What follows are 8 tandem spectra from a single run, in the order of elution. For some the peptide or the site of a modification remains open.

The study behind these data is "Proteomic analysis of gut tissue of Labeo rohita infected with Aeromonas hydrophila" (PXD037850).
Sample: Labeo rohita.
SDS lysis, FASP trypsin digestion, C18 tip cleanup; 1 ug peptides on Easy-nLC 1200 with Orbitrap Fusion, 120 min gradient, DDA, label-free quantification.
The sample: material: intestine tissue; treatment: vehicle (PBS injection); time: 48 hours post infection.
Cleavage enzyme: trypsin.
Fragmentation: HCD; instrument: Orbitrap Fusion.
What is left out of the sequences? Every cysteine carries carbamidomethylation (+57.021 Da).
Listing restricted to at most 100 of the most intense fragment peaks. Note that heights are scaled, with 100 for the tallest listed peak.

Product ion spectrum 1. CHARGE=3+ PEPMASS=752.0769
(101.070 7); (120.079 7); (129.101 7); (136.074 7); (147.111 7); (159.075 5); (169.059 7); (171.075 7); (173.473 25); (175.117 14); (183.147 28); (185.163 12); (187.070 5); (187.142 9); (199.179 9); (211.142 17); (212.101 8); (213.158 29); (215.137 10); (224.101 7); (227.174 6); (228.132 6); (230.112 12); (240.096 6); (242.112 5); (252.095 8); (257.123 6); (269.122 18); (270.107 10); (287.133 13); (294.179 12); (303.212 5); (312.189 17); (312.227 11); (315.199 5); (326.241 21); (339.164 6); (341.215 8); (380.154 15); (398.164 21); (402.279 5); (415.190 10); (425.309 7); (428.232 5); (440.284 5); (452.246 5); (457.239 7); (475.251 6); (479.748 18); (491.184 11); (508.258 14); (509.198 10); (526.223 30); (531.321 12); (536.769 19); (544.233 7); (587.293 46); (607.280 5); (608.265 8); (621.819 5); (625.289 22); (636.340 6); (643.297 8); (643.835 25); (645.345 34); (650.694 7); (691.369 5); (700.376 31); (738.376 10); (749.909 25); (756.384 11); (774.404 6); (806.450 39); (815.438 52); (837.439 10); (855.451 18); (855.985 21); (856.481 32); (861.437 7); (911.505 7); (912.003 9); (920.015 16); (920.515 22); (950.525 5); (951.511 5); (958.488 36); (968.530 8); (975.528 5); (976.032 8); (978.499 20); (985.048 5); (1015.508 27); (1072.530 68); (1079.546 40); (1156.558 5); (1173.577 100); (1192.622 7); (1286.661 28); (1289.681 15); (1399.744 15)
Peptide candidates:
#1 EGTQQVLVLITGGPSQDEVKR 0.99
Protein: Collagen alpha-3(VI) chain-like protein (ROHU_018803, A0A498NB91); Residues: 540-560
Assignments: 175.12: y1 | 303.21: y2 | 402.28: y3 | 531.32: y4 | 774.40: y6 | 861.44: y7 | 958.49: y8 | 479.75: y8²⁺ | 1015.51: y9 | 508.26: y9²⁺ | 1072.53: y10 | 536.77: y10²⁺ | 1173.58: y11 | 587.29: y11²⁺ | 1286.66: y12 | 643.84: y12²⁺ | 1399.74: y13 | 700.38: y13²⁺ | 749.91: y14²⁺ | 806.45: y15²⁺ | 855.99: y16²⁺ | 920.02: y17²⁺ | 187.07: b2 | 544.23: b5 | 643.30: b6 | 756.38: b7 | 855.45: b8 | 968.53: b9 | 1156.56: y11-NH3 | 691.37: y13-H2O²⁺ | 911.51: y17-NH3²⁺ | 975.53: y18-NH3²⁺ | 169.06: b2-H2O | 270.11: b3-H2O | 398.16: b4-H2O | 526.22: b5-H2O | 625.29: b6-H2O | 738.38: b7-H2O | 837.44: b8-H2O | 950.53: b9-H2O | 951.51: b9-NH3 | 159.08: a2 | 185.16: int. VL-CO | 187.14: int. IT-CO | 199.18: int. LI-CO | 212.10: int. GGP | 213.16: int. VL | 215.14: int. IT | 224.10: int. GPS-H2O | 227.17: int. LI | 228.13: int. QV | 230.11: int. TQ | 242.11: int. GPS | 257.12: int. QQ | 269.12: int. GTQ-H2O | 287.13: int. GTQ | 312.23: int. VLV | 326.24: int. LVL | 341.22: int. QVL | 415.19: int. GTQQ | 425.31: int. VLVL | 440.28: int. QVLV | 457.24: int. TQQV | 101.07: Imm-Q | 856.48: y16²⁺ isotope | 912.00: y17-NH3²⁺ isotope | 920.52: y17²⁺ isotope | 976.03: y18-NH3²⁺ isotope

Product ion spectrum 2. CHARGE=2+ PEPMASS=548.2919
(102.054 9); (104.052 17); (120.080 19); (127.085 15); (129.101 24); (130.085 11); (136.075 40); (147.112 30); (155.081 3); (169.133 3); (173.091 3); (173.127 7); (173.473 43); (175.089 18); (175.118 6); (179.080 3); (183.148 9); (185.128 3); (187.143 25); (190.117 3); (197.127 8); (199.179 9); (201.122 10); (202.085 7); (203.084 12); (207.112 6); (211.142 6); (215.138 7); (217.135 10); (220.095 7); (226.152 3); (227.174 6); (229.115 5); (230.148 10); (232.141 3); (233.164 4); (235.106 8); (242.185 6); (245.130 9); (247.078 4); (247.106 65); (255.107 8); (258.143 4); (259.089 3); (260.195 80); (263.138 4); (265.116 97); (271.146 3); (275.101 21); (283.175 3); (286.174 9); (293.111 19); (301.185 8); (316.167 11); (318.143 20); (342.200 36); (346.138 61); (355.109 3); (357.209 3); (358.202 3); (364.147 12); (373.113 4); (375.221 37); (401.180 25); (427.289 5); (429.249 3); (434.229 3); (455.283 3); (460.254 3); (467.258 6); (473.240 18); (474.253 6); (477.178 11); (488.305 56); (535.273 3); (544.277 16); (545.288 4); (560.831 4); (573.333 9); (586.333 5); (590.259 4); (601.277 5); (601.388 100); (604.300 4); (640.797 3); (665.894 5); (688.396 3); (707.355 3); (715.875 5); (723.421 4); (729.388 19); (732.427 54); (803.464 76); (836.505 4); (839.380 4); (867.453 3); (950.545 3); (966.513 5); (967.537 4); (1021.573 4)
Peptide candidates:
#1 EYAMLLDIK 0.99
Assignments: 147.11: y1 | 260.20: y2 | 375.22: y3 | 488.31: y4 | 601.39: y5 | 732.43: y6 | 803.46: y7 | 293.11: b2 | 364.15: b3 | 129.10: y1-H2O | 130.09: y1-NH3 | 242.19: y2-H2O | 357.21: y3-H2O | 275.10: b2-H2O | 346.14: b3-H2O | 477.18: b4-H2O | 590.26: b5-H2O | 102.05: a1 | 265.12: a2 | 175.09: int. AM-CO | 199.18: int. LL-CO | 201.12: int. LD-CO | 203.08: int. AM | 207.11: int. YA-CO | 217.14: int. ML-CO | 227.17: int. LL | 229.12: int. LD | 235.11: int. YA | 245.13: int. ML | 316.17: int. AML | 342.20: int. LLD | 429.25: int. AMLL | 455.28: int. LLDI | 473.24: int. MLLD | 104.05: Imm-M | 136.08: Imm-Y

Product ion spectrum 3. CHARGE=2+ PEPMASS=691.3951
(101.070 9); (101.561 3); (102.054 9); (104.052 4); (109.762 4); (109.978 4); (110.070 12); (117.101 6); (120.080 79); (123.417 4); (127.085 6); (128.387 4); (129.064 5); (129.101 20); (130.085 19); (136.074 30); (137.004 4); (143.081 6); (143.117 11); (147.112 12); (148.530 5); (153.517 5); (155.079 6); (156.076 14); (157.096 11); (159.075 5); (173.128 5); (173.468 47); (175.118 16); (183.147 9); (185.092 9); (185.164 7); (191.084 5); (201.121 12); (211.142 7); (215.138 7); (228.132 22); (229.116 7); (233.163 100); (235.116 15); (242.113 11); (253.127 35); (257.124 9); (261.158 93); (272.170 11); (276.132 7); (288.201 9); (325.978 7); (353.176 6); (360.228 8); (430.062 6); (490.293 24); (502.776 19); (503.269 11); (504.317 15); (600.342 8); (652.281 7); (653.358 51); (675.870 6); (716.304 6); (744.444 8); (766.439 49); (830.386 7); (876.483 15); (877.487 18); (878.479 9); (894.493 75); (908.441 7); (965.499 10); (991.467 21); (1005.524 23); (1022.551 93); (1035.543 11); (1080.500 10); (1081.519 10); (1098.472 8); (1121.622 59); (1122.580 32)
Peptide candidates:
#1 FLVQQLYTTLR 0.99
Protein: Calcium uniporter protein (ROHU_019903, A0A498N0B1); Residues: 125-135
Assignments: 175.12: y1 | 288.20: y2 | 490.29: y4 | 653.36: y5 | 766.44: y6 | 894.49: y7 | 1022.55: y8 | 1121.62: y9 | 261.16: b2 | 360.23: b3 | 876.48: y7-H2O | 1005.52: y8-NH3 | 502.78: y8-H2O²⁺ | 503.27: y8-NH3²⁺ | 233.16: a2 | 215.14: int. TL | 228.13: int. VQ | 257.12: int. QQ | 101.07: Imm-Q | 120.08: Imm-F | 136.07: Imm-Y

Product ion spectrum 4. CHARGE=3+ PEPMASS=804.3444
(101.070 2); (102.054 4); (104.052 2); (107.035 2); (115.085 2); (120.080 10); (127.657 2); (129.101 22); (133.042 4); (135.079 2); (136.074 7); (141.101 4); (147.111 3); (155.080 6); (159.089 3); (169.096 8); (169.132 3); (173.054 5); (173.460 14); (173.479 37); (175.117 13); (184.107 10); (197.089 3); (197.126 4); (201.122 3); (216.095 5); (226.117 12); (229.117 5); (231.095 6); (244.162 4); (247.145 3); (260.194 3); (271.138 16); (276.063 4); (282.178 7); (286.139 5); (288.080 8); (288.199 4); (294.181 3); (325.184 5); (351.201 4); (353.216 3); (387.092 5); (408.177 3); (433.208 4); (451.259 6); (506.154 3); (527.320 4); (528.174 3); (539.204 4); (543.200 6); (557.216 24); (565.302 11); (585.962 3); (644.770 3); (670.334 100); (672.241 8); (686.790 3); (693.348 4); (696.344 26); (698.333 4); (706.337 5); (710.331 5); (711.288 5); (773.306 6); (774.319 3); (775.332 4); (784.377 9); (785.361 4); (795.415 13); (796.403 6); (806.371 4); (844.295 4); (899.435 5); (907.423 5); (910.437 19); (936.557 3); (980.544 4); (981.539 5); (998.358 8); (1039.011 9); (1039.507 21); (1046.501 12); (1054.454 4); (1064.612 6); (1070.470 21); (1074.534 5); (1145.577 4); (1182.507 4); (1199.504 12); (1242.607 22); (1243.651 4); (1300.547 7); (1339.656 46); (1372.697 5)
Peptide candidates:
#1 DGDPGTEGDPGLTECDVMNYIR 0.99
Protein: Phosphorylase b kinase regulatory subunit (ROHU_015029, A0A498NR97); Residues: 552-573
Assignments: 175.12: y1 | 288.20: y2 | 451.26: y3 | 565.30: y4 | 696.34: y5 | 795.42: y6 | 910.44: y7 | 1070.47: y8 | 1199.50: y9 | 1300.55: y10 | 173.05: b2 | 288.08: b3 | 543.20: b6 | 672.24: b7 | 844.30: b9 | 998.36: b11 | 506.15: int. TECD | 557.22: int. PGTEGD | 102.05: Imm-E | 104.05: Imm-M | 133.04: Imm-C(cam) | 136.07: Imm-Y

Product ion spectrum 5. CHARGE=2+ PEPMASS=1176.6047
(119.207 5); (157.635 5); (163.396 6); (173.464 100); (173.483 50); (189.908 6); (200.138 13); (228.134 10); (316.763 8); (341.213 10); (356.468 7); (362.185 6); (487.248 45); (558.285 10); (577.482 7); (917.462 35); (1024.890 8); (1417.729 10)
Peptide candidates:
#1 NLLSDTEYTVTVVPVYAPGEGK 0.60
Assignments: 487.25: y5 | 558.29: y6 | 917.46: y9 | 228.13: b2 | 341.21: b3 | 1417.73: b13-H2O | 200.14: a2

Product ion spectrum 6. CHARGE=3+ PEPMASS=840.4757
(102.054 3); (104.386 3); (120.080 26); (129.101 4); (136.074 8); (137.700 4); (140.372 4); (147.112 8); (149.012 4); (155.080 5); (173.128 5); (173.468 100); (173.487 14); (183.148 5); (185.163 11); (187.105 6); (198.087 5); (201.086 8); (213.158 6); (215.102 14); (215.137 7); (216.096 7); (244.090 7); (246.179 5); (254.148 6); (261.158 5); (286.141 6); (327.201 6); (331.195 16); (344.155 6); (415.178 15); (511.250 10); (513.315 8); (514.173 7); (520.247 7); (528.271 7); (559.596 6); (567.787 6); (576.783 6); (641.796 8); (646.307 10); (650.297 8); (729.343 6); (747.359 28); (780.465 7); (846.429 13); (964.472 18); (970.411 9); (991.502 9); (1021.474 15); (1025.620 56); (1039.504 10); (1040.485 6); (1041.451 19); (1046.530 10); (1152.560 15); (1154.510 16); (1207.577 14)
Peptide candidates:
#1 IVNENPGEVSLVATAPLTNVALAVK 0.90
Assignments: 147.11: y1 | 246.18: y2 | 1025.62: y10 | 513.32: y10²⁺ | 213.16: b2 | 327.20: b3 | 1039.50: b10 | 1152.56: b11 | 129.10: y1-H2O | 650.30: b6-NH3 | 1021.47: b10-H2O | 185.16: a2 | 102.05: Imm-E

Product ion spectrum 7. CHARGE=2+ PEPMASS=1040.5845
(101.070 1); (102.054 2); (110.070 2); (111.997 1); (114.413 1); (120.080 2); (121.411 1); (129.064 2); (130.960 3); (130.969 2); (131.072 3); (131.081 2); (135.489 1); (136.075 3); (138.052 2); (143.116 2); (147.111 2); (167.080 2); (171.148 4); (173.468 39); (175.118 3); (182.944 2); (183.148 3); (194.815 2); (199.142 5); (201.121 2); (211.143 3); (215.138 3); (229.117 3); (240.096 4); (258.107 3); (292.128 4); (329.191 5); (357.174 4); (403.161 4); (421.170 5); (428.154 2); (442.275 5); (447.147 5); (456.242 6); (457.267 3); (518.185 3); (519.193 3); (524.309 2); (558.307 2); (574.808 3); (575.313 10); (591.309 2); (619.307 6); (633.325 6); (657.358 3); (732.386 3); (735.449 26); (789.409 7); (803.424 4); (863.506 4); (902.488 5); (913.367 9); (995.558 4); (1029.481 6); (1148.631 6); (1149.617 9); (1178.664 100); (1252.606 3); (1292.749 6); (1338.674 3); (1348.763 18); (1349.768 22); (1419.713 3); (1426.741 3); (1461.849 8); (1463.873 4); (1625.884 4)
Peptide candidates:
#1 VVEQYLGIPFAQPPVGPLR 0.99
Protein: Carboxylic ester hydrolase (ROHU_026428, A0A498MFY3); Residues: 51-69
Assignments: 175.12: y1 | 442.28: y4 | 735.45: y7 | 863.51: y8 | 1178.66: y11 | 1348.76: y13 | 1461.85: y14 | 199.14: b2 | 456.24: b4 | 619.31: b5 | 732.39: b6 | 789.41: b7 | 902.49: b8 | 524.31: y5-NH3 | 171.15: a2 | 591.31: a5 | 183.15: int. IP-CO | 201.12: int. VE-CO | 211.14: int. IP | 229.12: int. VE | 240.10: int. EQ-H2O | 258.11: int. EQ | 292.13: int. QY | 357.17: int. VEQ | 403.16: int. EQY-H2O | 421.17: int. EQY | 101.07: Imm-Q | 102.05: Imm-E | 120.08: Imm-F | 136.08: Imm-Y | 1349.77: y13 isotope

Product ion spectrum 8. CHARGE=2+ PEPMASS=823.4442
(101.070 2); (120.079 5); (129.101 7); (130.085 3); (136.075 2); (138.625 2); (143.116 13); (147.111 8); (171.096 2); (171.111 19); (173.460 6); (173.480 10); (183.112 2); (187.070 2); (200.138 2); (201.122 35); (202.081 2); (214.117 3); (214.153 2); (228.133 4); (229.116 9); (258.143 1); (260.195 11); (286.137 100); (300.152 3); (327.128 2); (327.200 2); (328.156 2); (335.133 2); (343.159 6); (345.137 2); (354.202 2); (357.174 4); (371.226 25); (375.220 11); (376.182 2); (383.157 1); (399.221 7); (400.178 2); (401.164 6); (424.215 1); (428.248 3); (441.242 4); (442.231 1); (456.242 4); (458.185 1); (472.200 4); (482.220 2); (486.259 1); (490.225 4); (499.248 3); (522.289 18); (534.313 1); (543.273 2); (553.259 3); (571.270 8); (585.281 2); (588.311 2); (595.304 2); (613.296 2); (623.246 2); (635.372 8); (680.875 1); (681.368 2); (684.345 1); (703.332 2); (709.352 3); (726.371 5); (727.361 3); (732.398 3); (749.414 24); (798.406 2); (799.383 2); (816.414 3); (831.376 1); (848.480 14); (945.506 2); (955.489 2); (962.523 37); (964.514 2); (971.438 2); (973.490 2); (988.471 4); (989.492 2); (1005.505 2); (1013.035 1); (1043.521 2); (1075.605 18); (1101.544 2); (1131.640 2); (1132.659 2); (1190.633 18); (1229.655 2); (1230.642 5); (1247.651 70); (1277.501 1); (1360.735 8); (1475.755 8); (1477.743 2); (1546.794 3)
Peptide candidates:
#1 VADIGDINVNLFDLK 0.99
Assignments: 147.11: y1 | 260.20: y2 | 375.22: y3 | 522.29: y4 | 635.37: y5 | 749.41: y6 | 848.48: y7 | 962.52: y8 | 1075.61: y9 | 1190.63: y10 | 1247.65: y11 | 1360.74: y12 | 680.88: y12²⁺ | 1475.76: y13 | 1546.79: y14 | 171.11: b2 | 286.14: b3 | 399.22: b4 | 456.24: b5 | 571.27: b6 | 684.35: b7 | 129.10: y1-H2O | 130.09: y1-NH3 | 553.26: b6-H2O | 143.12: a2 | 258.14: a3 | 371.23: a4 | 428.25: a5 | 543.27: a6 | 187.07: int. AD | 200.14: int. IN-CO | 201.12: int. DI-CO | 214.12: int. NV | 228.13: int. IN | 229.12: int. DI | 300.15: int. ADI | 327.20: int. INV | 328.16: int. NVN | 343.16: int. DIN | 357.17: int. ADIG | 376.18: int. LFD | 400.18: int. GDIN | 401.16: int. DIGD | 441.24: int. INVN | 490.23: int. NLFD | 120.08: Imm-F